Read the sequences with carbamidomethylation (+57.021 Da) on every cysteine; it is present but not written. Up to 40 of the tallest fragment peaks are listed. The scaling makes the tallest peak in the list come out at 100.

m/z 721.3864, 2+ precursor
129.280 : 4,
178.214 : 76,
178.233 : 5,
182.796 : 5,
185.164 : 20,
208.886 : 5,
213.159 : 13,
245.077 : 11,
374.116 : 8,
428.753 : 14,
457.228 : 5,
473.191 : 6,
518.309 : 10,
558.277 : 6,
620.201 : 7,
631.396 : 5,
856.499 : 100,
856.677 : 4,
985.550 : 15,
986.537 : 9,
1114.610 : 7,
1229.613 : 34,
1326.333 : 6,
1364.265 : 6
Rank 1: LVDEEPQLTK[+114.0429]R - almost certain
PTMs: a diglycine remnant of ubiquitin on K10
Molecular formula: C61H104N18O22
Calculated monoisotopic mass: 1440.7573 Da
Cleavages seen: 5 of 10
Protein's organism: Homo sapiens
Neutral mass: 1440.758 Da
Order not fixed by the main ion series: L1-V2, D3-E4, P6-Q7, T9-R11
Fragment assignments:
a(2): 185.164
b(2): 213.159
internal DE: 245.077
y(6)²⁺: 428.753
b(4): 457.228
internal VDEE: 473.191
y(3): 518.309
y(4): 631.396
y(6): 856.499
y(7): 985.550
y(9): 1229.613

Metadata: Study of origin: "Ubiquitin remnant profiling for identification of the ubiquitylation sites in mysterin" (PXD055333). Taxon: Homo sapiens. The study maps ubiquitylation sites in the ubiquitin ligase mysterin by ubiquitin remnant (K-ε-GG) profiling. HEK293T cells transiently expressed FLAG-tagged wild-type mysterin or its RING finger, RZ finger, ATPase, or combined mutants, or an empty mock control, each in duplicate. The sample: strain: HEK293T; material: cells; genotype: mysterin RZ finger mutant (H4509A) overexpression; extract: K-ε-GG ubiquitin remnant peptide enrichment. Peptides were produced with trypsin as the protease. The spectra come from Orbitrap Fusion Lumos, and fragmentation was by HCD.